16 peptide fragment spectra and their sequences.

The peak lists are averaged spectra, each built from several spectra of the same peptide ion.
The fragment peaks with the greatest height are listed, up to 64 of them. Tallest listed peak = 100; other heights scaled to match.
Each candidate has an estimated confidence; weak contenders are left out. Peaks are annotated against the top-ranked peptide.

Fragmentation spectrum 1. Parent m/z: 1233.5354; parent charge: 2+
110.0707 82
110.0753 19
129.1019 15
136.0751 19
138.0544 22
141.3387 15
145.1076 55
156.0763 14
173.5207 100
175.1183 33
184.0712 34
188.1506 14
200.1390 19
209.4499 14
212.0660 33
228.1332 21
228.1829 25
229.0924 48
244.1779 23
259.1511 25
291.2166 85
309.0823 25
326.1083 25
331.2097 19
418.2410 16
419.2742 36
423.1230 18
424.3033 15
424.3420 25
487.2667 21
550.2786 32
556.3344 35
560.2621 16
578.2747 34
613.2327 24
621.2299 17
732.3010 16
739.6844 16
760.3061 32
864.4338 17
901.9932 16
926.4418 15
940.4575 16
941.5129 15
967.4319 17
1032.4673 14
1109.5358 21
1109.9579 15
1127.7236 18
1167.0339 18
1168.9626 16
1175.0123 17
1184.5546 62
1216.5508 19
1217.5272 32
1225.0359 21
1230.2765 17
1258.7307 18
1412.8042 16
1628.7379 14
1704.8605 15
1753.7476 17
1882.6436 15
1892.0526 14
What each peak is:
110.0707 → immonium H
136.0751 → immonium Y
145.1076 → whole tag
244.1779 → b1+
291.2166 → y1+
331.2097 → b2+
418.2410 → b3+
419.2742 → y2+
550.2786 → a4+
556.3344 → y3+
560.2621 → b4-H2O+
578.2747 → b4+
967.4319 → b7+
1184.5546 → parent-H3PO4++
1225.0359 → parent-NH3++
Peptide: [+144.1021]-VSSC[+57.0215]PEYQNS[+79.9663]NEQYHQK[+144.1021] (90%) / [+144.1021]-VSSC[+57.0215]PEYQNSNEQY[+79.9663]HQK[+144.1021] (5%)
The doubt is over which residue is modified.

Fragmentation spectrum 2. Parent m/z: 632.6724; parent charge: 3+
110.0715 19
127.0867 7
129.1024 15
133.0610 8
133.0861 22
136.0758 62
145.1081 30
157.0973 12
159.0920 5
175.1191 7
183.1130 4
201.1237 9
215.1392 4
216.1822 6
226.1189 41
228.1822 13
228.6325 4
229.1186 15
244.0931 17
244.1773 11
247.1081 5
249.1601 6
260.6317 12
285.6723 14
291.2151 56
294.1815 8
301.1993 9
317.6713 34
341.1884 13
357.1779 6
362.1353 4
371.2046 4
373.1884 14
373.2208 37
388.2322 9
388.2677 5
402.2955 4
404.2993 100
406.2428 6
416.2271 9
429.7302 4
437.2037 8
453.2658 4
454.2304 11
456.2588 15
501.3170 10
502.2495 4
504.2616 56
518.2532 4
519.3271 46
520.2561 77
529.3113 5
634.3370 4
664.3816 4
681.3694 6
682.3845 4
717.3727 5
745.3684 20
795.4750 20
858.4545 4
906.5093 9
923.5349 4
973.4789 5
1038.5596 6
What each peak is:
136.0758 → immonium Y
145.1081 → whole tag
201.1237 → internal-LD-CO
216.1822 → a1+
226.1189 → internal-PQ
229.1186 → internal-LD
244.0931 → internal-DQ
244.1773 → b1+
357.1779 → internal-QLD
373.2208 → b2+
388.2322 → internal-DK[+144.1021]
404.2993 → y2+
453.2658 → y6-H2O++
454.2304 → internal-PQLD
456.2588 → b3-CH4SO+
501.3170 → y3-H2O+
502.2495 → b3-H2O+
519.3271 → y3+
520.2561 → b3+
664.3816 → internal-YLDK[+144.1021]
681.3694 → b5-CH4SO+
682.3845 → b5-CH4SO+ isotope
717.3727 → a5+
745.3684 → b5+
795.4750 → y5+
858.4545 → b6+
906.5093 → y6-NH3+
923.5349 → y6+
973.4789 → b7+
1038.5596 → y7+
Peptide: [+144.1021]-VEM[+15.9949]PQLDQYLDK[+144.1021]L (99%)

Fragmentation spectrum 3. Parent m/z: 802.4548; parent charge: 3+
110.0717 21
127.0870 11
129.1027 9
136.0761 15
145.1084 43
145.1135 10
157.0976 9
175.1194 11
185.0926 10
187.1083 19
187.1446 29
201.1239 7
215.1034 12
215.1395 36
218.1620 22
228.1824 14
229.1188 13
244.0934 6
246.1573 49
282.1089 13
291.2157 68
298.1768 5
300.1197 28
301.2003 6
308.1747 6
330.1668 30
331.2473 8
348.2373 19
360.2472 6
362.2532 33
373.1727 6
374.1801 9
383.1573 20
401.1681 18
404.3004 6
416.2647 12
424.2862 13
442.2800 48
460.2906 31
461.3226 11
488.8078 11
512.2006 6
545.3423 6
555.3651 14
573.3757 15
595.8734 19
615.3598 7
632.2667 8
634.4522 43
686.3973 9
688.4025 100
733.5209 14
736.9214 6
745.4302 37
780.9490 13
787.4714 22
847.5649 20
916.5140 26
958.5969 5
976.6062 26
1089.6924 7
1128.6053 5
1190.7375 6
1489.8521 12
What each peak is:
145.1084 → whole tag
157.0976 → internal-PS-CO
185.0926 → internal-PS
187.1083 → internal-DV-CO
187.1446 → internal-IT-CO
201.1239 → internal-LD-CO
215.1034 → internal-DV
215.1395 → internal-IT
218.1620 → a1+
229.1188 → internal-LD
244.0934 → internal-EN
246.1573 → b1+
282.1089 → internal-PSD-H2O
291.2157 → y1+
300.1197 → internal-PSD
330.1668 → internal-TLD
331.2473 → a2+
362.2532 → y2+
401.1681 → internal-PSDT
424.2862 → y5++
442.2800 → b3-H2O+
460.2906 → b3+
488.8078 → y6++
555.3651 → b4-H2O+
573.3757 → b4+
595.8734 → y8++
615.3598 → internal-ENVK[+144.1021]
634.4522 → y3+
688.4025 → b5+
733.5209 → y4+
736.9214 → y11-NH3++
745.4302 → y11++
787.4714 → b6+
847.5649 → y5+
916.5140 → b7+
958.5969 → y6-H2O+
976.6062 → y6+
1089.6924 → y7+
1190.7375 → y8+
1489.8521 → y11+
Peptide: [+144.1021]-TITLDVEPSDTIENVK[+144.1021]AK[+144.1021] (99%)

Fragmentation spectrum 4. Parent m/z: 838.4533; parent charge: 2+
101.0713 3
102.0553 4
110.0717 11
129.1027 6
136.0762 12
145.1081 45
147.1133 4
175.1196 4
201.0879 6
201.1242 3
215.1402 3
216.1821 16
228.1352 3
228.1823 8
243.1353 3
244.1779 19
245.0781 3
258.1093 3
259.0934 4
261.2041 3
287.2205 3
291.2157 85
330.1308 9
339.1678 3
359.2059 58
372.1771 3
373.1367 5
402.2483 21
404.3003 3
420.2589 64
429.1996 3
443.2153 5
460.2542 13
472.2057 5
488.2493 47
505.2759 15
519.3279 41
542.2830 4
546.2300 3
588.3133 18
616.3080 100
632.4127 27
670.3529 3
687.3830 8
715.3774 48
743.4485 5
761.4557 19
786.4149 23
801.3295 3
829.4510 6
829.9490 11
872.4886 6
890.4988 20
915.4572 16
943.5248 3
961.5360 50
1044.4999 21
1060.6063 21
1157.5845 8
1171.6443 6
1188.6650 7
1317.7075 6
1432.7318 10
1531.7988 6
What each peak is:
101.0713 → immonium Q
102.0553 → immonium E
145.1081 → whole tag
201.0879 → internal-AE
215.1402 → internal-EL-CO
216.1821 → a1+
228.1352 → internal-QV
243.1353 → internal-EL
244.1779 → b1+
245.0781 → internal-DE
258.1093 → internal-EQ
259.0934 → internal-EE
291.2157 → y1+
330.1308 → internal-AEE
359.2059 → b2+
372.1771 → internal-EEL
373.1367 → internal-DEQ
402.2483 → y2-H2O+
420.2589 → y2+
429.1996 → internal-VAEE
443.2153 → internal-AEEL
460.2542 → a3+
472.2057 → internal-DEQV
488.2493 → b3+
519.3279 → y3+
588.3133 → a4+
616.3080 → b4+
632.4127 → y4+
687.3830 → a5+
715.3774 → b5+
743.4485 → y5-H2O+
761.4557 → y5+
786.4149 → b6+
829.4510 → parent-H2O++
829.9490 → parent-NH3++
872.4886 → y6-H2O+
890.4988 → y6+
915.4572 → b7+
943.5248 → y7-H2O+
961.5360 → y7+
1044.4999 → b8+
1060.6063 → y8+
1157.5845 → b9+
1171.6443 → y9-NH3+
1188.6650 → y9+
1317.7075 → y10+
1432.7318 → y11+
Peptide: [+144.1021]-VDEQVAEELVEK[+144.1021] (99%)

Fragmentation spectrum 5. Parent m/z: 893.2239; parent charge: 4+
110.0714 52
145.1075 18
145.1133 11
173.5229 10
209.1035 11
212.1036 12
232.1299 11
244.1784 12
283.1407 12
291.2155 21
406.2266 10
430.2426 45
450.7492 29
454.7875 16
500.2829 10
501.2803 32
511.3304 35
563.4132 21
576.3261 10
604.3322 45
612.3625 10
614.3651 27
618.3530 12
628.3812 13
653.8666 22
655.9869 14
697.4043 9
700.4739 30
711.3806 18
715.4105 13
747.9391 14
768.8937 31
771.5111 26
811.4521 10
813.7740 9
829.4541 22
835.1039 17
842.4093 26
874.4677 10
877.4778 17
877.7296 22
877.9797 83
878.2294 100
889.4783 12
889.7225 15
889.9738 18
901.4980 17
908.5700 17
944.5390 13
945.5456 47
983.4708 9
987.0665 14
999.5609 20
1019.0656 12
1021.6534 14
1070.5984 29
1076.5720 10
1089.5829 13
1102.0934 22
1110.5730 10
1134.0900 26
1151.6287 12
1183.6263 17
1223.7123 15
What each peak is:
110.0714 → immonium H
145.1075 → whole tag
244.1784 → b1+
283.1407 → internal-PNA
430.2426 → b3+
501.2803 → b4+
604.3322 → b11++
614.3651 → b5+
618.3530 → internal-HAHK[+144.1021]
653.8666 → b12++
697.4043 → b6-H2O+
711.3806 → b13++
715.4105 → b6+
768.8937 → b14++
811.4521 → b7-H2O+
829.4541 → b7+
842.4093 → b15++
983.4708 → b18++
999.5609 → b9+
1070.5984 → b10+
Peptide: [+144.1021]-VADALTNAVAHVDDM[+15.9949]PNALSALSDLHAHK[+144.1021]LR (90%)

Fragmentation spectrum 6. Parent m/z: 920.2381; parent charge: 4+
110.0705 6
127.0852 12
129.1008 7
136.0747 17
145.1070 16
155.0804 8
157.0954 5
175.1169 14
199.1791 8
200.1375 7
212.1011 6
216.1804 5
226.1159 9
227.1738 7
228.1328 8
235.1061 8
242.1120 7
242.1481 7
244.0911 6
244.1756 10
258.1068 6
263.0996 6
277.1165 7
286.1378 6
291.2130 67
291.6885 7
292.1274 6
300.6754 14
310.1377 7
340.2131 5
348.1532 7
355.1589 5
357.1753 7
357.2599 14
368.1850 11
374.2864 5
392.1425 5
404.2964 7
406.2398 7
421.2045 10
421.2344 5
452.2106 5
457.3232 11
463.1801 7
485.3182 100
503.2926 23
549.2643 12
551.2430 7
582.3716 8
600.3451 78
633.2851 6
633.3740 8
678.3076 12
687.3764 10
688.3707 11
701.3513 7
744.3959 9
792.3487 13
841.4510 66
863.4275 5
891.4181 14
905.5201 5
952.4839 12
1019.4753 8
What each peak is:
127.0852 → internal-PG-CO
136.0747 → immonium Y
145.1070 → whole tag
155.0804 → internal-PG
199.1791 → internal-IL-CO
200.1375 → internal-VQ-CO
216.1804 → a1+
226.1159 → internal-QP
227.1738 → internal-IL
228.1328 → internal-VQ
235.1061 → internal-YA
242.1120 → internal-PGS
242.1481 → internal-LQ
244.0911 → internal-EN
244.1756 → b1+
258.1068 → internal-EQ
263.0996 → internal-DF
277.1165 → internal-FE
286.1378 → internal-GLD
291.2130 → y1+
292.1274 → internal-QY
300.6754 → y4++
310.1377 → internal-PPD
348.1532 → internal-FEA
355.1589 → internal-PEQ
357.1753 → internal-AGLD
357.2599 → b2+
392.1425 → internal-DFE
406.2398 → y2+
421.2045 → internal-PPPE
452.2106 → internal-PPEQ
457.3232 → a3+
463.1801 → internal-DFEA
485.3182 → b3+
503.2926 → y3+
549.2643 → internal-PPPEQ
551.2430 → internal-PGSPPD
582.3716 → b4+
600.3451 → y4+
678.3076 → internal-PPPEQE
687.3764 → y5+
744.3959 → y6+
841.4510 → y7+
905.5201 → b7+
952.4839 → y8-NH3+
Peptide: [+144.1021]-VLQPPPEQENVQYAGLDFEAILLQPGSPPDK[+144.1021] (90%)

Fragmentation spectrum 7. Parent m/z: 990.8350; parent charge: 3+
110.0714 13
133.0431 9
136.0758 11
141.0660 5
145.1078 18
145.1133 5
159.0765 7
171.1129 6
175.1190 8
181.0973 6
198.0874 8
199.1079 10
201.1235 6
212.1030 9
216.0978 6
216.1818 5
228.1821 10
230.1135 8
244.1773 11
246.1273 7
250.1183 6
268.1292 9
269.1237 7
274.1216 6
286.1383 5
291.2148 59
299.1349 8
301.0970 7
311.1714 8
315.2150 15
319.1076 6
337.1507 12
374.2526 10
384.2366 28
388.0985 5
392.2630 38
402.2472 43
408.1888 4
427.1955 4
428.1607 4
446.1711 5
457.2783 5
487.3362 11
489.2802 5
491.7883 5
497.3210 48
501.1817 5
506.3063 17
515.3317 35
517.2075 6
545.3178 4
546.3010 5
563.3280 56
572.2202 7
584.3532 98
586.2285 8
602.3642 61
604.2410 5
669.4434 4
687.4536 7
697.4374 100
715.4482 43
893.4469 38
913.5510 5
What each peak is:
133.0431 → immonium C(cam)
141.0660 → internal-AS-H2O
145.1078 → whole tag
159.0765 → internal-AS
171.1129 → internal-PT-CO
181.0973 → internal-PT-H2O
198.0874 → internal-NT-H2O
199.1079 → internal-PT
201.1235 → internal-SI
212.1030 → internal-TQ-H2O
216.0978 → internal-NT
216.1818 → a1+
230.1135 → internal-TQ
244.1773 → b1+
246.1273 → internal-C[+57.0215]L-CO
268.1292 → internal-PTS-H2O
274.1216 → internal-C[+57.0215]L
286.1383 → internal-PTS
291.2148 → y1+
301.0970 → internal-SC[+57.0215]A-H2O
315.2150 → b2+
319.1076 → internal-SC[+57.0215]A
374.2526 → a3+
384.2366 → b3-H2O+
392.2630 → y2+
402.2472 → b3+
446.1711 → internal-PTSC[+57.0215]
487.3362 → a4+
489.2802 → y3-NH3+
497.3210 → b4-H2O+
506.3063 → y3+
515.3317 → b4+
517.2075 → internal-PTSC[+57.0215]A
545.3178 → y4-H2O+
546.3010 → y4-NH3+
563.3280 → y4+
584.3532 → b5-H2O+
602.3642 → b5+
604.2410 → internal-PTSC[+57.0215]AS
687.4536 → a6+
697.4374 → b6-H2O+
715.4482 → b6+
913.5510 → b8+
Peptide: [+144.1021]-VASISLPTSC[+57.0215]ASAGTQC[+57.0215]LISGW[+15.9949]GNTK[+144.1021] (90%)

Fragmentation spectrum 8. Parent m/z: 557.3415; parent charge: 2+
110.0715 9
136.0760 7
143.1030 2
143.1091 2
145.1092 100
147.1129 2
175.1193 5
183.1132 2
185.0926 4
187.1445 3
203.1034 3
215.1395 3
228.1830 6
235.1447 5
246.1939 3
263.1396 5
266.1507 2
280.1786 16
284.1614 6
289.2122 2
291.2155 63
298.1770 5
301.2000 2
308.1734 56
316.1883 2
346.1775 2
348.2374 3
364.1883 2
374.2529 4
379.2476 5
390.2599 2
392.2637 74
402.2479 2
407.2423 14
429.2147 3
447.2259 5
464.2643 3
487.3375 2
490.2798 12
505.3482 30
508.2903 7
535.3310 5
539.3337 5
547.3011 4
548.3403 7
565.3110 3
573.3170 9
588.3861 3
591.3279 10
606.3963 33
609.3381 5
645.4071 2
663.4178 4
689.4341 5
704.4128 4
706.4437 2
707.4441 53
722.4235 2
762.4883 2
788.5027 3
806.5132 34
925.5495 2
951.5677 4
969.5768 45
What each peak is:
136.0760 → immonium Y
145.1092 → whole tag
185.0926 → internal-TT-H2O
187.1445 → internal-TL-CO
203.1034 → internal-TT
215.1395 → internal-TL
280.1786 → a1+
291.2155 → y1+
298.1770 → internal-TTL-H2O
308.1734 → b1+
316.1883 → internal-TTL
374.2529 → y2-H2O+
379.2476 → a2+
392.2637 → y2+
407.2423 → b2+
487.3375 → y3-H2O+
490.2798 → b3-H2O+
505.3482 → y3+
508.2903 → b3+
548.3403 → parent-H2O++
588.3861 → y4-H2O+
591.3279 → b4-H2O+
606.3963 → y4+
609.3381 → b4+
689.4341 → y5-H2O+
704.4128 → b5-H2O+
707.4441 → y5+
722.4235 → b5+
788.5027 → y6-H2O+
806.5132 → y6+
Peptide: [+144.1021]-YVTTLTK[+144.1021] (99%)

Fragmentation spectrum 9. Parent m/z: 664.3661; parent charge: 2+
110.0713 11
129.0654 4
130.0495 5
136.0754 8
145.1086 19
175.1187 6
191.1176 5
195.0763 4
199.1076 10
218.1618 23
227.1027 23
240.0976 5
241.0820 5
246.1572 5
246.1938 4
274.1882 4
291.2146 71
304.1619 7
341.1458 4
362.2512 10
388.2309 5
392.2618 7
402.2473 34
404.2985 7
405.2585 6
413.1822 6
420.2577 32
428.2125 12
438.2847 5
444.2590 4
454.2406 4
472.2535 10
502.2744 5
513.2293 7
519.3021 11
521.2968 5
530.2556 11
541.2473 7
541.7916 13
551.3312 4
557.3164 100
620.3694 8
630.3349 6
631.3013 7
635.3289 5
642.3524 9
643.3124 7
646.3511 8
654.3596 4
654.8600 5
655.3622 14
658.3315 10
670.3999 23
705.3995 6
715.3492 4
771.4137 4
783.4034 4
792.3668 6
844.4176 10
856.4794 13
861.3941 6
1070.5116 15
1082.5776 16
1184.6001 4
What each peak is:
110.0713 → immonium H
145.1086 → whole tag
199.1076 → internal-PE-CO
218.1618 → a1+
227.1027 → internal-PE
246.1572 → b1+
274.1882 → y1-NH3+
291.2146 → y1+
402.2473 → y2-H2O+
413.1822 → internal-PEW
420.2577 → y2+
444.2590 → a3+
454.2406 → b3-H2O+
472.2535 → b3+
541.7916 → y7++
557.3164 → y3+
630.3349 → a4+
655.3622 → parent-H2O++
658.3315 → b4+
670.3999 → y4+
771.4137 → b5+
792.3668 → internal-PEWIHE
856.4794 → y5+
1082.5776 → y7+
Peptide: [+144.1021]-TPEWIHEK[+144.1021] (99%)

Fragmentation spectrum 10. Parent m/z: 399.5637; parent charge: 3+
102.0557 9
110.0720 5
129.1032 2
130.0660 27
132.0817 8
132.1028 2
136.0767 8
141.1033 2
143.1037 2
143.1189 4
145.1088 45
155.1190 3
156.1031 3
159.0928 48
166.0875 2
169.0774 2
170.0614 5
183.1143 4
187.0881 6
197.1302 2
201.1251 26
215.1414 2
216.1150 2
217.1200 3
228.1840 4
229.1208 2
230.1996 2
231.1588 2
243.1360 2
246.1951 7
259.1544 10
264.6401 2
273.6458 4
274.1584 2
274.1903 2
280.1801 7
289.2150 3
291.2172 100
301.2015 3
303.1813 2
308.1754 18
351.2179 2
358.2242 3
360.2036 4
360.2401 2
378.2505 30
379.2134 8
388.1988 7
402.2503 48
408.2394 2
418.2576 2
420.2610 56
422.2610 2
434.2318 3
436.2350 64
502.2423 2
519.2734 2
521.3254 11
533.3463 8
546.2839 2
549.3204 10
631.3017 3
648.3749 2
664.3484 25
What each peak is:
102.0557 → immonium E
136.0767 → immonium Y
145.1088 → whole tag
201.1251 → internal-ID-CO
215.1414 → internal-IE-CO
229.1208 → internal-ID
243.1360 → internal-IE
274.1903 → y1-NH3+
280.1801 → a1+
291.2172 → y1+
308.1754 → b1+
351.2179 → a2+
379.2134 → b2+
402.2503 → y2-H2O+
408.2394 → a3+
420.2610 → y2+
436.2350 → b3+
521.3254 → a4+
533.3463 → y3+
549.3204 → b4+
648.3749 → y4+
664.3484 → b5+
Peptide: [+144.1021]-YAGIDIEK[+144.1021] (99%)

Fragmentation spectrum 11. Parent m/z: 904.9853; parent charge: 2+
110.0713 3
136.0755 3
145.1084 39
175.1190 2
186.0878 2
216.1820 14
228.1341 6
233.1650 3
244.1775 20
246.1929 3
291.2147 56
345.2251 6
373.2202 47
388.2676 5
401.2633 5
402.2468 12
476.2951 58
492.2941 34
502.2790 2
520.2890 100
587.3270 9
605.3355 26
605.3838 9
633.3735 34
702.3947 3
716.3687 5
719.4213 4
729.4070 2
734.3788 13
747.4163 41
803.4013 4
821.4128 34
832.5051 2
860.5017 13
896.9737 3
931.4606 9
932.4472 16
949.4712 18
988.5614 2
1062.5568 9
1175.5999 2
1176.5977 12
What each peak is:
145.1084 → whole tag
186.0878 → internal-GQ
216.1820 → a1+
228.1341 → internal-IN
244.1775 → b1+
291.2147 → y1+
345.2251 → a2+
373.2202 → b2+
401.2633 → y2-H2O+
402.2468 → y2-NH3+
476.2951 → y3+
492.2941 → a3+
502.2790 → b3-H2O+
520.2890 → b3+
587.3270 → y4-H2O+
605.3355 → y4+
605.3838 → a4+
633.3735 → b4+
716.3687 → y5-H2O+
719.4213 → a5+
729.4070 → b5-H2O+
734.3788 → y5+
747.4163 → b5+
803.4013 → y6-H2O+
821.4128 → y6+
832.5051 → a6+
860.5017 → b6+
931.4606 → y7-H2O+
932.4472 → y7-NH3+
949.4712 → y7+
988.5614 → b7+
1062.5568 → y8+
1176.5977 → y9+
Peptide: [+144.1021]-VEFINIQSEEGQK[+144.1021] (99%)

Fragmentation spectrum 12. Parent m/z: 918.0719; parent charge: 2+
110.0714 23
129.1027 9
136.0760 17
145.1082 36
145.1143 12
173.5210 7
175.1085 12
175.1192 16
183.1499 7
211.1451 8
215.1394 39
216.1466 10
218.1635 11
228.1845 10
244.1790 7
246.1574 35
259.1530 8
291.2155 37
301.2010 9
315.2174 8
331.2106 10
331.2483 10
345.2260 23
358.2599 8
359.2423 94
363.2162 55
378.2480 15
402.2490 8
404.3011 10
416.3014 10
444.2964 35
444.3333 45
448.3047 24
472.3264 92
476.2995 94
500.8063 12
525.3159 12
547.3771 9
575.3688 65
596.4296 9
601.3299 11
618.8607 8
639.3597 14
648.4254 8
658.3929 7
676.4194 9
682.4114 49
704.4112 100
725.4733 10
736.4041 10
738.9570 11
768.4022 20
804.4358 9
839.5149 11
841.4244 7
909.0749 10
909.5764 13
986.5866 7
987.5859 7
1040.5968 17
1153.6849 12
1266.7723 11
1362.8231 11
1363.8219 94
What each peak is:
145.1082 → whole tag
183.1499 → internal-LP-CO
211.1451 → internal-LP
218.1635 → a1+
246.1574 → b1+
291.2155 → y1+
331.2483 → a2+
359.2423 → b2+
378.2480 → y2+
402.2490 → internal-K[+144.1021]E
444.3333 → a3+
472.3264 → b3+
525.3159 → y3+
596.4296 → internal-PLLK[+144.1021]
639.3597 → y4+
682.4114 → y9++
725.4733 → internal-PLLK[+144.1021]E
738.9570 → y10++
768.4022 → y5+
839.5149 → internal-PLLK[+144.1021]EN
909.0749 → parent-H2O++
909.5764 → parent-H2O++ isotope
1040.5968 → y6+
1153.6849 → y7+
1266.7723 → y8+
1363.8219 → y9+
Peptide: [+144.1021]-TLLPLLK[+144.1021]ENFSK[+144.1021] (99%)

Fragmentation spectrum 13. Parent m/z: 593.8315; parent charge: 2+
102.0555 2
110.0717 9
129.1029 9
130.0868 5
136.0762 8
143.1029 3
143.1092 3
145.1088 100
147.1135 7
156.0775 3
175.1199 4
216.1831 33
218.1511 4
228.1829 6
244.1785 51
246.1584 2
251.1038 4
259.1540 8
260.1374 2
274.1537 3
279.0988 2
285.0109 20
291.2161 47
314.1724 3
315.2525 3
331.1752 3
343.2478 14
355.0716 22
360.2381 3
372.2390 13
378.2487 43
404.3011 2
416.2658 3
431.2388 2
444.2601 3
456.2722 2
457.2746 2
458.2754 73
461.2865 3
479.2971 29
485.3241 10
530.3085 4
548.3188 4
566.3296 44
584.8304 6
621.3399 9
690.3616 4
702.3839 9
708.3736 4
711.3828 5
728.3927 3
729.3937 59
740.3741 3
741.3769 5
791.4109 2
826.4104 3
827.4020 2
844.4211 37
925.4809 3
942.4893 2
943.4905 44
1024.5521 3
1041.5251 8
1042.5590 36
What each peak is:
136.0762 → immonium Y
145.1088 → whole tag
216.1831 → a1+
244.1785 → b1+
251.1038 → internal-YS
279.0988 → internal-DY
291.2161 → y1+
315.2525 → a2+
343.2478 → b2+
360.2381 → y2-H2O+
378.2487 → y2+
458.2754 → b3+
461.2865 → y3-H2O+
479.2971 → y3+
548.3188 → y4-H2O+
566.3296 → y4+
584.8304 → parent-H2O++
621.3399 → b4+
690.3616 → b5-H2O+
708.3736 → b5+
711.3828 → y5-H2O+
729.3937 → y5+
791.4109 → b6-H2O+
826.4104 → y6-H2O+
827.4020 → y6-NH3+
844.4211 → y6+
925.4809 → y7-H2O+
943.4905 → y7+
Peptide: [+144.1021]-VVDYSTSK[+144.1021] (99%)

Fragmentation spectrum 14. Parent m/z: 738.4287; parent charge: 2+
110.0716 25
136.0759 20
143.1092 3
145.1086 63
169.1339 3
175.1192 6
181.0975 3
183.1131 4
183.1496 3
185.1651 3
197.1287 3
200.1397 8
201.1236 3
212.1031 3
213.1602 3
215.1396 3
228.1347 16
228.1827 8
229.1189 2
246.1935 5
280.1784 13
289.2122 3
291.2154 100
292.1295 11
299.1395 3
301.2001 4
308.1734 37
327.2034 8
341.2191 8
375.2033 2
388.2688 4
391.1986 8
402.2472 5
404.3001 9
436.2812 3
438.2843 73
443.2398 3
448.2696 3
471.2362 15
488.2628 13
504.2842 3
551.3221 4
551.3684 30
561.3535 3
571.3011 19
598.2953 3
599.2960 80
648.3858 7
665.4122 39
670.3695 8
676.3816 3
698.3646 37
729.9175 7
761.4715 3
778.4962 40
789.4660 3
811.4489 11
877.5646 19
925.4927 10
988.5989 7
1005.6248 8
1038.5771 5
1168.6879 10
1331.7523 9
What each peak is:
136.0759 → immonium Y
145.1086 → whole tag
185.1651 → internal-VL-CO
200.1397 → internal-QV-CO
213.1602 → internal-VL
228.1347 → internal-QV
280.1784 → a1+
291.2154 → y1+
292.1295 → internal-YQ
308.1734 → b1+
327.2034 → internal-VLN
341.2191 → internal-QVL
375.2033 → internal-NLF
391.1986 → internal-YQV
438.2843 → y2+
443.2398 → a2+
471.2362 → b2+
504.2842 → internal-YQVL
551.3684 → y3+
571.3011 → a3+
599.2960 → b3+
648.3858 → y4-NH3+
665.4122 → y4+
670.3695 → a4+
698.3646 → b4+
729.9175 → parent-NH3++
761.4715 → y5-NH3+
778.4962 → y5+
811.4489 → b5+
877.5646 → y6+
925.4927 → b6+
988.5989 → y7-NH3+
1005.6248 → y7+
1038.5771 → b7+
1168.6879 → y8+
Peptide: [+144.1021]-YYQVLNLFK[+144.1021] (99%)

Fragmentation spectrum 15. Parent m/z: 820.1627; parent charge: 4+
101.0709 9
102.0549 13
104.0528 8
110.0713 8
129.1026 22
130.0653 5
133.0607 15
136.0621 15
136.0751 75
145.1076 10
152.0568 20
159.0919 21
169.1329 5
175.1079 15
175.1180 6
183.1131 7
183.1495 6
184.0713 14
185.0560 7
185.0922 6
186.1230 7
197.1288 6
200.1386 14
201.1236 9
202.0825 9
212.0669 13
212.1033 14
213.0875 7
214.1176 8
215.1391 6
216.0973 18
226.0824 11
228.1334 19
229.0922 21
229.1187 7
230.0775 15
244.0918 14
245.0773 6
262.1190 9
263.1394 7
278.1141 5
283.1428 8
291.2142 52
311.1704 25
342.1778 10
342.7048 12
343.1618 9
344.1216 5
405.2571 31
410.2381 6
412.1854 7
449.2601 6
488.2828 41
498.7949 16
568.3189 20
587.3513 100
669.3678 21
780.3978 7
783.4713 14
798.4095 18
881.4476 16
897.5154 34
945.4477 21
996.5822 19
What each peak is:
102.0549 → immonium E
104.0528 → immonium M
136.0751 → immonium Y
145.1076 → whole tag
169.1329 → internal-VP-CO
186.1230 → internal-VN-CO
197.1288 → internal-VP
200.1386 → internal-NI-CO
201.1236 → internal-EV-CO
214.1176 → internal-VN
216.0973 → internal-TN
226.0824 → internal-NE-H2O
228.1334 → internal-NI
229.0922 → internal-NN
229.1187 → internal-EV
244.0918 → internal-NE
263.1394 → internal-VY
278.1141 → internal-YN
291.2142 → y1+
311.1704 → internal-PVN
342.1778 → internal-NIN
405.2571 → y2+
410.2381 → internal-VPVN
412.1854 → internal-YFT
488.2828 → b3+
568.3189 → y3+
587.3513 → b4+
669.3678 → y4+
780.3978 → y5-H2O+
783.4713 → b6+
798.4095 → y5+
881.4476 → y6-CH4SO+
897.5154 → b7+
945.4477 → y6+
996.5822 → b8+
Peptide: [+144.1021]-TLEVPVNVYFTNINENNNIM[+15.9949]ETYNK[+144.1021] (90%)

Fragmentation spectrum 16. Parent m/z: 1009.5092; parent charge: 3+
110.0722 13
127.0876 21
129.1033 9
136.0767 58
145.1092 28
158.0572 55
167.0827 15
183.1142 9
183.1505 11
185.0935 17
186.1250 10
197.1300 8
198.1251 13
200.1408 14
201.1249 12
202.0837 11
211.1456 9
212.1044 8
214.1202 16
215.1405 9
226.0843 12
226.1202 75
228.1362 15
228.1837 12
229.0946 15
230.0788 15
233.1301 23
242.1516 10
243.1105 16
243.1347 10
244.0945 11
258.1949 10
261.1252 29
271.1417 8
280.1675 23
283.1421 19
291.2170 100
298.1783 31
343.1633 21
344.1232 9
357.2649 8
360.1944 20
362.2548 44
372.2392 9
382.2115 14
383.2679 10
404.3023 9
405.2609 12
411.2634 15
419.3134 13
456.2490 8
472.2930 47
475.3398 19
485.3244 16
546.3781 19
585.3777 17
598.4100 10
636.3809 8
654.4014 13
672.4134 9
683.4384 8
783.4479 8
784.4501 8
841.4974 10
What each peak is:
136.0767 → immonium Y
145.1092 → whole tag
291.2170 → y1+
372.2392 → b2+
405.2609 → y2+
485.3244 → b3+
598.4100 → b4+
841.4974 → b6+
Peptide: [+144.1021]-VQLLQDYENIFEQIQNMENQNK[+144.1021] (90%)

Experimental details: Biological source: Plasmodium falciparum. The spectra were recorded with HCD fragmentation.